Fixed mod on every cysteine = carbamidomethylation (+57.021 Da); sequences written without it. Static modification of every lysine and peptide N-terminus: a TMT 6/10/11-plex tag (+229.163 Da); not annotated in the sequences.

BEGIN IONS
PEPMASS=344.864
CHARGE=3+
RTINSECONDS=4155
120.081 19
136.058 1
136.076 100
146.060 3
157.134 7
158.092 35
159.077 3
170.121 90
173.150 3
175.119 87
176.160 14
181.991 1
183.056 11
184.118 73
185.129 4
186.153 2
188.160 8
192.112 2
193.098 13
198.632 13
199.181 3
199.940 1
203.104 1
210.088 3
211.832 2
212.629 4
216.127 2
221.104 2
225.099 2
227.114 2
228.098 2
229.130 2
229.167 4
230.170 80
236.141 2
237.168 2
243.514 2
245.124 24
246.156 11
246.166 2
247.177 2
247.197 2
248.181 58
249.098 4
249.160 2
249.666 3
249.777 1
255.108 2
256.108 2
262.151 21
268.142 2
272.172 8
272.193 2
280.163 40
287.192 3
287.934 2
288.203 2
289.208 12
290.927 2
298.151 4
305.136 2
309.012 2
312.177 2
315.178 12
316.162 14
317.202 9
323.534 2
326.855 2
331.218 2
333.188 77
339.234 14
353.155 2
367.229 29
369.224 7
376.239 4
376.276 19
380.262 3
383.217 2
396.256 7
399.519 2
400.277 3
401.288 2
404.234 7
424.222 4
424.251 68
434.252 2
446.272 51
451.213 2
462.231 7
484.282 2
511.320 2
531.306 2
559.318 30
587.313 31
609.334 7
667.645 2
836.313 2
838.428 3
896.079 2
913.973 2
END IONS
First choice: HGYIASR
Confidence: very strong, 98%
Molecular formula: C43[13C]4H74N13[15N]O12 | Share of listed intensity explained: 62% | Protein's organism: Homo sapiens | Precursor neutral mass: 1031.570 Da | Order not fixed by the main ion series: none
Assigned peaks: [(136.076, "immonium Y"), (175.119, "y1"), (230.170, "cleaved tag"), (333.188, "y3"), (184.118, "b1 2+"), (424.251, "b2"), (446.272, "y4"), (158.092, "y1-NH3"), (587.313, "b3"), (559.318, "a3"), (367.229, "b1"), (245.124, "y2-NH3"), (262.151, "y2"), (339.234, "a1"), (316.162, "y3-NH3"), (315.178, "y3-H2O"), (609.334, "y5"), (157.134, "int. IA-CO"), (396.256, "a2"), (212.629, "b2 2+"), (185.129, "int. IA"), (159.077, "int. AS")]

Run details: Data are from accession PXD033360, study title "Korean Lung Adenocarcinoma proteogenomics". Biological source: Homo sapiens. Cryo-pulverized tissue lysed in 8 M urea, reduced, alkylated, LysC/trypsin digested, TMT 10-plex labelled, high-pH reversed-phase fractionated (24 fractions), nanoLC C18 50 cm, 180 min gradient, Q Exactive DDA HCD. Sample details: material: lung tissue; clinical group: never-smoker lung adenocarcinoma without EGFR or ALK alteration; extract: tryptic peptides, high-pH reversed-phase fraction, global proteome; fraction: 14. Proteolytic enzyme: trypsin. Spectra from Q Exactive, fragmentation method HCD.